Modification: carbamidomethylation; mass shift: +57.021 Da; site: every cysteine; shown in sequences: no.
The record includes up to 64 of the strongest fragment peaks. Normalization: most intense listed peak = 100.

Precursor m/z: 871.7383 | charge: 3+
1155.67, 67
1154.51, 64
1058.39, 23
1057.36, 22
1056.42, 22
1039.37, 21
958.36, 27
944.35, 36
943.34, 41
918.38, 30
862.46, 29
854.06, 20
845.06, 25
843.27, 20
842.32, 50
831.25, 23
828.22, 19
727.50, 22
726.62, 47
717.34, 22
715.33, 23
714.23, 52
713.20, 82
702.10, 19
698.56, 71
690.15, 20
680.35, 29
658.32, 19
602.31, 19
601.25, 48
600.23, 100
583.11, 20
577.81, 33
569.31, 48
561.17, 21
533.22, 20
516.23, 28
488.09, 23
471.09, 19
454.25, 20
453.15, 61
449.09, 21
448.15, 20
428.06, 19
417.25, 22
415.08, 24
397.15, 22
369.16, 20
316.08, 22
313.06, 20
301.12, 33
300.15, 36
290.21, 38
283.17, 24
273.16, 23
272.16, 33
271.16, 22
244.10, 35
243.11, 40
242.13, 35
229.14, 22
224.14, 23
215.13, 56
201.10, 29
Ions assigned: 290.21 is y2; 453.15 is y3; 600.23 is y4; 713.20 is y5; 842.32 is y6; 943.34 is y7; 1154.51 is y9; 577.81 is y9²⁺; 698.56 is y12²⁺; 726.62 is y13²⁺; 243.11 is b2; 300.15 is b3; 561.17 is b5; 862.46 is b7; 658.32 is b12²⁺; 702.10 is b13²⁺; 397.15 is b4-NH3; 958.36 is b8-NH3; 215.13 is a2; 272.16 is a3; 533.22 is a5; 454.25 is y3 isotope; 601.25 is y4 isotope; 843.27 is y6 isotope
Proposed peptides:
- LEGNFWDIGEGPSGPNTEIFYDR - confident
Modifications: none; Chemical formula: C118H165N29O39; Calculated monoisotopic mass: 2612.1819 Da; Error: +4.3 ppm; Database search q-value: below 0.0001; Neutral mass: 2612.193 Da; Order taken from the database: L1-E2, N4-F5, W6-D7, I8-E10, P15-N16, D22-R23

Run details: This one is from Bacillus subtilis subsp. subtilis NCIB 3610 = ATCC 6051 = DSM 10. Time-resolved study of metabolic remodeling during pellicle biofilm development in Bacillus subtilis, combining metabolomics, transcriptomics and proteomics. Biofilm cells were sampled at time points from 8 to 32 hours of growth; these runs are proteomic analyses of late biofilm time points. Recorded for this sample: strain: NCIB 3610; material: pellicle biofilm cells; time: 32 h. The digestion used trypsin. Fragmented by HCD. MS2 resolution: low (0.5 m/z tolerance).